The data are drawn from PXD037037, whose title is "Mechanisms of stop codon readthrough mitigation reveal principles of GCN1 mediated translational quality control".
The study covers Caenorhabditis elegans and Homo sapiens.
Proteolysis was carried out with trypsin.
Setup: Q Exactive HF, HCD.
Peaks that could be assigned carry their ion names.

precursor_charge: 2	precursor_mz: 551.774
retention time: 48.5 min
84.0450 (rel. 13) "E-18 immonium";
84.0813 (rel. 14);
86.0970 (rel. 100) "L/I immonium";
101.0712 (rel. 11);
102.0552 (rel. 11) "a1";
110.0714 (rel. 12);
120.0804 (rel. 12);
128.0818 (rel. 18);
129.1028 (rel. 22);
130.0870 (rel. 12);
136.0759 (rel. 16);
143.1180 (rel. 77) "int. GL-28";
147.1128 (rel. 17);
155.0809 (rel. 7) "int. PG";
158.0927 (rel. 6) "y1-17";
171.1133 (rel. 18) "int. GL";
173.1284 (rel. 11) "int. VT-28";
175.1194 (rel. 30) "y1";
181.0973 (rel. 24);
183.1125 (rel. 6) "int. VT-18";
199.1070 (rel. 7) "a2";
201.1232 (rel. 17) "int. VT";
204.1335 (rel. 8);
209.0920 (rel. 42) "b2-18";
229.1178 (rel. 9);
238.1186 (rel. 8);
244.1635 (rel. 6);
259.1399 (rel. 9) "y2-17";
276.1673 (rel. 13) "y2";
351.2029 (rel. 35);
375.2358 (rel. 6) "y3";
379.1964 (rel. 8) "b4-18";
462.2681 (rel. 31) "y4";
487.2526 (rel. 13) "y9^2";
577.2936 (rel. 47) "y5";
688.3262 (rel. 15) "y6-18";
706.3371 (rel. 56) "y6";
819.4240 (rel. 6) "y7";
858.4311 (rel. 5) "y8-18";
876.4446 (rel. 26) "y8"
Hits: {"EPGLEDSVTR": 0.99}
Matched intensity: 72% | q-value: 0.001 | From protein: Complex I-B14.7 (nduf-11, Q17512) | Location: 37-46 | Measured neutral mass: 1101.533 Da | Order taken from the database: none